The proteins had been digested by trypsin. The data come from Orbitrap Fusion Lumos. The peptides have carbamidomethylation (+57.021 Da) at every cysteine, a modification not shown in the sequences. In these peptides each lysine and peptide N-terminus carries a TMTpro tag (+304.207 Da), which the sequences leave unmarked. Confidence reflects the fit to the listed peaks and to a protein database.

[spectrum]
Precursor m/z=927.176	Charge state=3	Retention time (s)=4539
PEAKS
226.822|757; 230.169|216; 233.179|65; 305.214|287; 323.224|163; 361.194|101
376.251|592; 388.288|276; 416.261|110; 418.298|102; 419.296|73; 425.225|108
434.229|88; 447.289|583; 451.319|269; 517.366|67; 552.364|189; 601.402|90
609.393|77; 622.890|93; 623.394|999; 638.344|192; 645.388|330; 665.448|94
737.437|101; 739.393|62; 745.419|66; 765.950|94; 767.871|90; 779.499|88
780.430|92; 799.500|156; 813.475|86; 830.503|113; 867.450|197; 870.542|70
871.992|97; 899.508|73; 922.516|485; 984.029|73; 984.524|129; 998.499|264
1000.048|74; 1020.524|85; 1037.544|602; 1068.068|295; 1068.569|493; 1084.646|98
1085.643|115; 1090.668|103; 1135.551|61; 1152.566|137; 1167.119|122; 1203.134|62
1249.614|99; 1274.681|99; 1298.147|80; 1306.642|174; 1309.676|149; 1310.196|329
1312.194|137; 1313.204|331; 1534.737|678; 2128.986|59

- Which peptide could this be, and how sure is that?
  AAPTPAKPMGPN[Deamidated]DYMVIGLAR
Chance of being right: 99%

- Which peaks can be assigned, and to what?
  305.214	intact tag
376.251	b1
416.261	y4
419.296	a2
447.289	b2
601.402	internal-PAK
623.394	b7++
645.388	b4
737.437	b9++
765.950	b10++
767.871	y14++
799.500	internal-PTPAK
813.475	b6
871.992	b12++
922.516	y8
984.029	y15++
984.524	y15++ M+1
1020.524	y9-NH3
1037.544	y9
1068.068	y17++
1068.569	y17++ M+1
1135.551	y10-NH3
1152.566	y10
1167.119	y19++
1249.614	y11
1306.642	y12
1534.737	y14